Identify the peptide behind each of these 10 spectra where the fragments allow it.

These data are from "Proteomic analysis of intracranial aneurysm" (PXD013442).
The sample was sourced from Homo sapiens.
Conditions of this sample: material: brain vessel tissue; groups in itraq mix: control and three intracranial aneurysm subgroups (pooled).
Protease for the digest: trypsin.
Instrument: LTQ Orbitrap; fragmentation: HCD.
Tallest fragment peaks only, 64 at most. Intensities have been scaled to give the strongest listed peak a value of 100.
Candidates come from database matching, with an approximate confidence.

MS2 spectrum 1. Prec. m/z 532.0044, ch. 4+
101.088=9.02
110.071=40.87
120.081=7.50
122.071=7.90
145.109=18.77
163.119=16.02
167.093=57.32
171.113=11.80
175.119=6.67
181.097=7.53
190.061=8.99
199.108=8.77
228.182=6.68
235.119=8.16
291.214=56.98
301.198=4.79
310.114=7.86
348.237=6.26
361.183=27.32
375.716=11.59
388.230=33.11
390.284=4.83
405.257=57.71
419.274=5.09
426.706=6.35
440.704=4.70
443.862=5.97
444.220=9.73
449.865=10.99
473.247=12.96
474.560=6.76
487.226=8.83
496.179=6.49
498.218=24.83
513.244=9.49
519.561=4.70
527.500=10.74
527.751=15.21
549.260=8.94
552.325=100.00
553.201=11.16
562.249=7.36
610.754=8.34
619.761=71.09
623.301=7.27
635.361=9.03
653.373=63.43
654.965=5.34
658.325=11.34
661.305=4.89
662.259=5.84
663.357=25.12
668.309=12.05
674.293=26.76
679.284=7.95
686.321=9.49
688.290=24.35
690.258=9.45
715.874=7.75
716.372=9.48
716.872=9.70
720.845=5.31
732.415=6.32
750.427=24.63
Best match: (itraq4)-TDTSHH(cam)DQDHPTFNK(itraq4)
Estimated confidence: moderate, 75%
Also possible: another sequence or form (very weak, 25%)
Labelled peaks: 110.07 is imm. H; 120.08 is imm. F; 145.11 is intact tag; 171.11 is internal-PT-CO; 181.10 is internal-PT-H2O; 199.11 is internal-PT; 235.12 is internal-HP; 291.21 is y1; 310.11 is internal-H(cam)D; 361.18 is b2; 375.72 is y5(2+); 388.23 is y2-NH3; 405.26 is y2; 440.70 is b6(2+); 444.22 is b3-H2O; 496.18 is internal-DQDH; 498.22 is b7(2+); 527.50 is prec-H2O(4+); 527.75 is prec-NH3(4+); 549.26 is b4; 552.33 is y3; 553.20 is internal-H(cam)DQD; 562.25 is b8(2+); 610.75 is b9-H2O(2+); 619.76 is b9(2+); 623.30 is y9(2+); 635.36 is y4-H2O; 653.37 is y4; 658.33 is a5; 668.31 is b5-H2O; 679.28 is b10-H2O(2+); 686.32 is b5; 688.29 is b10(2+); 732.42 is y5-H2O; 750.43 is y5

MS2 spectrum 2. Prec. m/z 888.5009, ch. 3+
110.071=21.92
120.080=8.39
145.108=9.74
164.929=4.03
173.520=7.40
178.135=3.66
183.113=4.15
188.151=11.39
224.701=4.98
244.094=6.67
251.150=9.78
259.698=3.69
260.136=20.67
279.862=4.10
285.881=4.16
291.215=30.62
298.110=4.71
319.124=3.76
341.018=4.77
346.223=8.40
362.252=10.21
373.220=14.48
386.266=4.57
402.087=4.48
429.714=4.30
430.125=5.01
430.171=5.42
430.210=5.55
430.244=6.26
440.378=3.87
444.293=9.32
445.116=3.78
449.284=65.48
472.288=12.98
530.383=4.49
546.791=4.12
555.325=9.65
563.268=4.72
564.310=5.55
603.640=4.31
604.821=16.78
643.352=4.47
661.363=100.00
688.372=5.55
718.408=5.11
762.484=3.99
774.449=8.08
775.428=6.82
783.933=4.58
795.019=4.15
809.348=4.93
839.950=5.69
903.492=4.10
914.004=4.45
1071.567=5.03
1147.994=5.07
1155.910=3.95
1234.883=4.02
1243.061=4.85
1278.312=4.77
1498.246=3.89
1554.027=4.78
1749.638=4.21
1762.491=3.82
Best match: (itraq4)-DIVTN(deam)NGVIHLIDQVLIPDSAK(itraq4)
Estimated confidence: weak, 55%
Also possible: (itraq4)-DIVTNN(deam)GVIHLIDQVLIPDSAK(itraq4) (weak, 40%)
Source protein: Periostin (POSTN, Q15063)
Position in protein: 350-371
Labelled peaks, assuming the first: 110.07 is imm. H; 145.11 is intact tag; 244.09 is internal-DQ; 251.15 is internal-IH; 260.14 is b1; 291.22 is y1; 362.25 is y2; 373.22 is b2; 444.29 is a3; 449.28 is y3; 472.29 is b3; 555.33 is b4-H2O; 564.31 is y4; 604.82 is b10(2+); 643.35 is y5-H2O; 661.36 is y5; 774.45 is y6; 775.43 is b13(2+)

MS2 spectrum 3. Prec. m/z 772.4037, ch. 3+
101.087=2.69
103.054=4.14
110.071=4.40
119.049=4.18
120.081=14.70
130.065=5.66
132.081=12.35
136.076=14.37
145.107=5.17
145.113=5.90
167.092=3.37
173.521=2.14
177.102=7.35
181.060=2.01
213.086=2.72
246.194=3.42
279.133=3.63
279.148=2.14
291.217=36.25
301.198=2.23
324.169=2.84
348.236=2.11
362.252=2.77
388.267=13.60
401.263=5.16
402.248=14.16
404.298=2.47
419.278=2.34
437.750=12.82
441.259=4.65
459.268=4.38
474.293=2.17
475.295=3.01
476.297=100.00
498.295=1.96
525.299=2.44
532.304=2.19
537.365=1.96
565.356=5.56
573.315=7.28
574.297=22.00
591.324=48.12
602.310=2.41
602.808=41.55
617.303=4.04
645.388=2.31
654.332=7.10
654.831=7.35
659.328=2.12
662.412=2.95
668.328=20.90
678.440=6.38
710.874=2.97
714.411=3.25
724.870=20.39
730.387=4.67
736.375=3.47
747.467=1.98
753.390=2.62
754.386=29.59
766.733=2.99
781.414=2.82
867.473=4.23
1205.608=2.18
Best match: (itraq4)-ITFRPDSADGMLLYN(deam)GQK(itraq4)
Estimated confidence: very strong, 99%
Molecular formula: C97[13C]6H163N25[15N]2O31S
Source protein: Basement membrane-specific heparan sulfate proteoglycan core protein (HSPG2, P98160)
Position in protein: 3690-3707
Order not shown by the fragments: I1-R4, P5-D6, S7-D9
Labelled peaks: 120.08 is imm. F; 136.08 is imm. Y; 213.09 is internal-PD; 291.22 is y1; 401.26 is y2-H2O; 402.25 is y2-NH3; 419.28 is y2; 437.75 is b6(2+); 459.27 is y3-NH3; 476.30 is y3; 573.32 is y4-H2O; 574.30 is b9(2+); 591.32 is y4; 602.81 is b10(2+); 645.39 is b4-NH3; 659.33 is b11-H2O(2+); 662.41 is b4; 668.33 is b11(2+); 724.87 is b12(2+); 754.39 is y5; 766.73 is prec-NH3(3+); 781.41 is b13(2+); 867.47 is y6

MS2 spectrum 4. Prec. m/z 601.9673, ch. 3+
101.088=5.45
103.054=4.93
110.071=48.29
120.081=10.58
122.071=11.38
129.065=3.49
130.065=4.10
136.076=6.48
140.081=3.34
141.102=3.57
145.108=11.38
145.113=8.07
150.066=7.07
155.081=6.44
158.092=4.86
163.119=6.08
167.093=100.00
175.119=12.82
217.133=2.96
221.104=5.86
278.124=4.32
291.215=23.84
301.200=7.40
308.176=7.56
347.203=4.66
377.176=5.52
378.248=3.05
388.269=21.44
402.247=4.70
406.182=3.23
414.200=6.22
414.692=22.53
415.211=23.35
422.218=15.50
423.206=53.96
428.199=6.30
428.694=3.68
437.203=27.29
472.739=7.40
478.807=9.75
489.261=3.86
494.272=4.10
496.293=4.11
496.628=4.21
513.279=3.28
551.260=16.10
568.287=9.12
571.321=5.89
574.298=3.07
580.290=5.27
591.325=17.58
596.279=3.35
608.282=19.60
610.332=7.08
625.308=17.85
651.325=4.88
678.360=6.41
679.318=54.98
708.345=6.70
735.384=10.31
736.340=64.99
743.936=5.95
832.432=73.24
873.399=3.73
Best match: (itraq4)-YNEQH(cam)VPGSPFTAR
Estimated confidence: weak, 60%
Also possible: (itraq4)-YNE(cam)QHVPGSPFTAR (very weak, 10%); another sequence or form (very weak, 30%)
Labelled peaks, assuming the first: 110.07 is imm. H; 120.08 is imm. F; 136.08 is imm. Y; 158.09 is y1-NH3; 175.12 is y1; 308.18 is b1; 347.20 is y3; 422.22 is b2; 428.20 is b5-H2O(2+); 428.69 is b5-NH3(2+); 437.20 is b5(2+); 494.27 is y4; 551.26 is b3; 574.30 is y5-NH3; 591.33 is y5; 651.33 is a4; 678.36 is y6; 679.32 is b4; 735.38 is y7; 832.43 is y8; 873.40 is b5

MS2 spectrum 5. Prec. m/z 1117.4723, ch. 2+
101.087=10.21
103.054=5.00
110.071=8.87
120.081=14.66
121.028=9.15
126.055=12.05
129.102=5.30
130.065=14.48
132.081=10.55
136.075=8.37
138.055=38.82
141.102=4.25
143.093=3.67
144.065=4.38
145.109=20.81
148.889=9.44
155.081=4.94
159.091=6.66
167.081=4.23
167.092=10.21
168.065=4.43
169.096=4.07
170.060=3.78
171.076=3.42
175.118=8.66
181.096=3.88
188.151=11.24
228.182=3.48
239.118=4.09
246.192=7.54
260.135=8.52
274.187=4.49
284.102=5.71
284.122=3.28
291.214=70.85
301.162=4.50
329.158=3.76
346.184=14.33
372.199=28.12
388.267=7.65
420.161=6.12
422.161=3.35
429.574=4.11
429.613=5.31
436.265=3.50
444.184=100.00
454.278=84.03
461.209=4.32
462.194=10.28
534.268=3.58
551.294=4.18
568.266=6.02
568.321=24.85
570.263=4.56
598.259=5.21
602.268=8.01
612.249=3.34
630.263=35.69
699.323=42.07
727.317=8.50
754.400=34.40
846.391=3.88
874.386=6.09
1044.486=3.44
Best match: (itraq4)-DSD(-h2o)WPFC(cam)SDEDWNYK(itraq4)
Estimated confidence: weak, 45%
Also possible: (itraq4)-DS(-h2o)DWPFC(cam)SDEDWNYK(itraq4) (very weak, 35%); (itraq4)-D(-h2o)SDWPFC(cam)SDEDWNYK(itraq4) (very weak, 10%)
Source protein: Fibrinogen alpha chain (FGA, P02671)
Position in protein: 49-63
Labelled peaks, assuming the first: 120.08 is imm. F; 136.08 is imm. Y; 145.11 is intact tag; 159.09 is imm. W; 260.14 is b1; 274.19 is y1-NH3; 284.10 is internal-D(-h2o)W; 291.21 is y1; 329.16 is b2-H2O; 436.27 is y2-H2O; 444.18 is b3; 454.28 is y2; 551.29 is y3-NH3; 568.32 is y3; 602.27 is a4; 612.25 is b4-H2O; 630.26 is b4; 699.32 is a5; 727.32 is b5; 754.40 is y4; 846.39 is a6; 874.39 is b6

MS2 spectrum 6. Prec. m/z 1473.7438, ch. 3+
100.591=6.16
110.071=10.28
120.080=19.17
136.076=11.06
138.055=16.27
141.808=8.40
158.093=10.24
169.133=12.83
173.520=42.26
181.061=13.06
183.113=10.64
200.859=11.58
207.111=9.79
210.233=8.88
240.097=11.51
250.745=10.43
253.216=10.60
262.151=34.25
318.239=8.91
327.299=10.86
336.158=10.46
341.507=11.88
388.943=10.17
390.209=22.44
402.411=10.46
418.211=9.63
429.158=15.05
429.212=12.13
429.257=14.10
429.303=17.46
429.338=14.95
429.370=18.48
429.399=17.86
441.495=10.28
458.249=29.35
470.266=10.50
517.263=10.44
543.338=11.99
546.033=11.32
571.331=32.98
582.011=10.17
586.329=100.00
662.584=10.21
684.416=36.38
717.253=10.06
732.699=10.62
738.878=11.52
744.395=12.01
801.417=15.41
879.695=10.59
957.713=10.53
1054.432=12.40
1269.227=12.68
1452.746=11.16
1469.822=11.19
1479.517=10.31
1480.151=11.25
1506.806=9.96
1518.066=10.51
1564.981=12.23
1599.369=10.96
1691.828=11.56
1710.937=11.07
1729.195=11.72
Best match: (itraq4)-QGQIIYNWQGAQSTQDEVAASAILTAQLDEELGGTPVQSR picked at isotope +2
Estimated confidence: weak, 55%
Also possible: another sequence or form (weak, 45%)
Labelled peaks: 136.08 is imm. Y; 158.09 is y1-NH3; 262.15 is y2; 390.21 is y3; 458.25 is b3; 543.34 is a4; 571.33 is b4; 586.33 is y5; 684.42 is b5; 744.40 is y7; 801.42 is y8

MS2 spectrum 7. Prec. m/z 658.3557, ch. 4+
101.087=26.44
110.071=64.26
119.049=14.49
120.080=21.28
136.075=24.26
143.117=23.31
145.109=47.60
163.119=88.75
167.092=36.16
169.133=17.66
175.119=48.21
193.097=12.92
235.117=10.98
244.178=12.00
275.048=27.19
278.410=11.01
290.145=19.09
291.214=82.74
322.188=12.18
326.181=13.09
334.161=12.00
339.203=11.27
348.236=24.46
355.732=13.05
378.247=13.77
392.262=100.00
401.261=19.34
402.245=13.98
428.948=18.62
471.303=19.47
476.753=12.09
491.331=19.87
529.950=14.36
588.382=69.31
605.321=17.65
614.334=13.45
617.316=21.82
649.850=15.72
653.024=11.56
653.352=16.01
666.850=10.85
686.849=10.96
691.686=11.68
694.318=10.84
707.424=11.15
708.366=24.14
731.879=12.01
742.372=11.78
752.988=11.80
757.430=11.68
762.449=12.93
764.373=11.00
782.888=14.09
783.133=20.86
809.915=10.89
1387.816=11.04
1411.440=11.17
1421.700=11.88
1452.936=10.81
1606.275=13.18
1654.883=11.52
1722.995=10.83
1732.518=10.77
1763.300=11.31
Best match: (itraq4)-H(cam)K(itraq4)VYAC(cam)EVTHQGLSSPVTK(itraq4)
Estimated confidence: very weak, 35%
Also possible: another sequence or form (moderate, 65%)
Labelled peaks: 110.07 is imm. H; 136.08 is imm. Y; 145.11 is intact tag; 291.21 is y1; 355.73 is b3(2+); 392.26 is y2; 491.33 is y3; 588.38 is y4; 617.32 is b7(2+); 666.85 is b8(2+); 708.37 is b9-H2O(2+); 762.45 is y6

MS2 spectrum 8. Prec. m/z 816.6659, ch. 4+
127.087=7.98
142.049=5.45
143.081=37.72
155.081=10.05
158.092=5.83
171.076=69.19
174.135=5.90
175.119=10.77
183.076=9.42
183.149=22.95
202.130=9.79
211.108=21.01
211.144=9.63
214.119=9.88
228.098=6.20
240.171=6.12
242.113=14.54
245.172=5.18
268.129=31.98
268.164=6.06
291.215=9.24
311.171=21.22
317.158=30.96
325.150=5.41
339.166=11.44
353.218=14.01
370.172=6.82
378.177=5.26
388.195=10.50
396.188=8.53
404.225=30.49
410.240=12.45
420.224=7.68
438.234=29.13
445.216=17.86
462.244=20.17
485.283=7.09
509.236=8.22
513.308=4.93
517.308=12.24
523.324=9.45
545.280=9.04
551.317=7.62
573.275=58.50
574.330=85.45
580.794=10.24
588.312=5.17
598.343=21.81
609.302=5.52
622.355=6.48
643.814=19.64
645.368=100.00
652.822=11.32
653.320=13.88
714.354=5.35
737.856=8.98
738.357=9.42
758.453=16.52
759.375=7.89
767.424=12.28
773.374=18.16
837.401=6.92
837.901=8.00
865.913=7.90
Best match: no peptide assigned

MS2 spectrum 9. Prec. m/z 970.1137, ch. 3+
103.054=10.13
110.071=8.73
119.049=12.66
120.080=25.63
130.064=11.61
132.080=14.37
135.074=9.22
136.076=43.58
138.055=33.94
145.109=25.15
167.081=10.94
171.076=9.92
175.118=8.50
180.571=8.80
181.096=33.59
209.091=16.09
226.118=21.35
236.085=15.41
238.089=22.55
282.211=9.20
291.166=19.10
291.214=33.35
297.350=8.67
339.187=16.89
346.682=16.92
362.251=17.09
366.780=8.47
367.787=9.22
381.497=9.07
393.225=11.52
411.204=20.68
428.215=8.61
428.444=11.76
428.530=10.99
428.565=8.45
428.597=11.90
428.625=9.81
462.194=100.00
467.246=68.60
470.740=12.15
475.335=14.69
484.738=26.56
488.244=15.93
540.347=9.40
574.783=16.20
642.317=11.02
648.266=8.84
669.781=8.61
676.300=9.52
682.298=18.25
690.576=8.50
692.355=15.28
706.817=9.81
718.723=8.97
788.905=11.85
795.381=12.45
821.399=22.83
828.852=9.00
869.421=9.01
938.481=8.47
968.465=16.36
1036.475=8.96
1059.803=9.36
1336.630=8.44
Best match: (itraq4)-H(cam)QPQEFPTYVEPTNDEIC(cam)EAFR
Estimated confidence: weak, 40%
Also possible: another sequence or form (weak, 60%)
Labelled peaks: 110.07 is imm. H; 120.08 is imm. F; 136.08 is imm. Y; 145.11 is intact tag; 175.12 is y1; 339.19 is b1; 346.68 is b4(2+); 393.23 is y3; 411.20 is b5(2+); 467.25 is b2; 484.74 is b6(2+); 574.78 is b8-H2O(2+); 676.30 is y11(2+); 682.30 is y5; 692.36 is b4; 795.38 is y6; 821.40 is b5; 869.42 is b13-H2O(2+); 968.47 is b6

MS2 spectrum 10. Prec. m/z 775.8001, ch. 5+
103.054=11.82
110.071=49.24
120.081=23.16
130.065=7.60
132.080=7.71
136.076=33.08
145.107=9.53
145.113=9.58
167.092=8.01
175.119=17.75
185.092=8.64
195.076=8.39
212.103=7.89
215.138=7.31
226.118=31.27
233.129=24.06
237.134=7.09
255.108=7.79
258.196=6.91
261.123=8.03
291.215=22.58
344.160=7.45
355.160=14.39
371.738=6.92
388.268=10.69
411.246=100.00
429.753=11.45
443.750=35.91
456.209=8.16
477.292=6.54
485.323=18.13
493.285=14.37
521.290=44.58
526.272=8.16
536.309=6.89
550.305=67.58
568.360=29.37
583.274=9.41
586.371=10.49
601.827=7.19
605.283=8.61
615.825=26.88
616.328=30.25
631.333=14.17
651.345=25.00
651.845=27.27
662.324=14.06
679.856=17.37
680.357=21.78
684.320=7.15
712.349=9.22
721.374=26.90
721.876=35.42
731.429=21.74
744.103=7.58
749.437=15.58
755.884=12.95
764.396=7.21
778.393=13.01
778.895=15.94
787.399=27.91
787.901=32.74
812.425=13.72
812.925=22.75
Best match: (itraq4)-IVQTYHVNMAGTNPYTTITPQEIN(deam)GK(itraq4)WDHVR picked at isotope +2
Estimated confidence: strong, 90%
Molecular formula: C167[13C]6H266N46[15N]2O51S
Source protein: Alpha-actinin-1 (ACTN1, P12814)
Position in protein: 578-608
Order not shown by the fragments: V2-Q3, T12-N13, P14-T19, P20-N24, G25-K26, H29-V30
Labelled peaks: 110.07 is imm. H; 136.08 is imm. Y; 175.12 is y1; 212.10 is internal-NP; 215.14 is internal-TI; 226.12 is internal-PQ; 233.13 is internal-PY-CO; 237.13 is internal-HV; 258.20 is b1; 261.12 is internal-PY; 344.16 is internal-AGTN; 355.16 is internal-PQE; 411.25 is y3; 443.75 is b6(2+); 456.21 is internal-TPQE; 485.32 is b3; 493.29 is b7(2+); 521.29 is y7(2+); 526.27 is y4; 550.31 is b8(2+); 568.36 is b4-H2O; 583.27 is internal-PQEIN(deam); 586.37 is b4; 615.83 is b9(2+); 616.33 is b9(2+)+i; 631.33 is internal-N(deam)GK(itraq4)W; 651.35 is b10(2+); 651.85 is b10(2+)+i; 679.86 is b11(2+); 680.36 is b11(2+)+i; 712.35 is y5; 721.37 is b12-H2O(2+); 721.88 is b12-NH3(2+); 731.43 is b5-H2O; 749.44 is b5; 778.39 is b13-H2O(2+); 778.90 is b13-NH3(2+); 787.40 is b13(2+); 787.90 is b13(2+)+i; 812.43 is y12(2+); 812.93 is y12(2+)+i